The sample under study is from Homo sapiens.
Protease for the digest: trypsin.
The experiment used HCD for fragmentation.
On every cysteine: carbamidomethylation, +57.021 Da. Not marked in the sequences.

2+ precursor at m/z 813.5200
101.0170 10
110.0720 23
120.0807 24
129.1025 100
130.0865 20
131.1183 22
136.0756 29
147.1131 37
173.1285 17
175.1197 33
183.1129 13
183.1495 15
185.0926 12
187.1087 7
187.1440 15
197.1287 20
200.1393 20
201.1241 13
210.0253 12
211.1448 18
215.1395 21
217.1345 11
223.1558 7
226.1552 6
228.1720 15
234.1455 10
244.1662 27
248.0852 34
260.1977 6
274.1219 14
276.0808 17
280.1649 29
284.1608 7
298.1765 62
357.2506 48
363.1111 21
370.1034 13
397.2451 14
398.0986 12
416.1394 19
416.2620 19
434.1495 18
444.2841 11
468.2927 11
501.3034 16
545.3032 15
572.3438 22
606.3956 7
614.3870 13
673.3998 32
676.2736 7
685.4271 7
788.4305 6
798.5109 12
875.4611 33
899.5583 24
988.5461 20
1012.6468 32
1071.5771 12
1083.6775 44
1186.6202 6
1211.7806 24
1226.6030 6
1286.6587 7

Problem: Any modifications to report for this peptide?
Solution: The answer is no.

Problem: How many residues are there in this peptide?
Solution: The peptide is 16 residues long.

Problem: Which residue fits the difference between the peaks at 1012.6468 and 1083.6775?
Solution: The residue mass of alanine (A) is 71.0371, which matches the gap of 71.0307.

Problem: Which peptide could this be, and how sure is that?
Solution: LTTVKALTLIAGSPLK (very likely)

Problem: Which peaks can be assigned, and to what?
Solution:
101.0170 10 unassigned
110.0720 23 unassigned
120.0807 24 unassigned
129.1025 100 y1-H2O
130.0865 20 y1-NH3
131.1183 22 unassigned
136.0756 29 unassigned
147.1131 37 y1
173.1285 17 unassigned
175.1197 33 unassigned
183.1129 13 unassigned
183.1495 15 unassigned
185.0926 12 unassigned
187.1087 7 unassigned
187.1440 15 a2
197.1287 20 b2-H2O
200.1393 20 unassigned
201.1241 13 unassigned
210.0253 12 unassigned
211.1448 18 unassigned
215.1395 21 b2
217.1345 11 unassigned
223.1558 7 unassigned
226.1552 6 unassigned
228.1720 15 unassigned
234.1455 10 unassigned
244.1662 27 unassigned
248.0852 34 unassigned
260.1977 6 y2
274.1219 14 unassigned
276.0808 17 unassigned
280.1649 29 unassigned
284.1608 7 unassigned
298.1765 62 b3-H2O
357.2506 48 y3
363.1111 21 unassigned
370.1034 13 unassigned
397.2451 14 b4-H2O
398.0986 12 unassigned
416.1394 19 unassigned
416.2620 19 unassigned
434.1495 18 unassigned
444.2841 11 y4
468.2927 11 unassigned
501.3034 16 y5
545.3032 15 unassigned
572.3438 22 y6
606.3956 7 y12 2+
614.3870 13 b6
673.3998 32 unassigned
676.2736 7 unassigned
685.4271 7 y7
788.4305 6 unassigned
798.5109 12 y8
875.4611 33 unassigned
899.5583 24 y9
988.5461 20 unassigned
1012.6468 32 y10
1071.5771 12 unassigned
1083.6775 44 y11
1186.6202 6 unassigned
1211.7806 24 y12
1226.6030 6 unassigned
1286.6587 7 unassigned

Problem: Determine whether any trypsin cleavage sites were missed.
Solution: 1 skipped, after K5.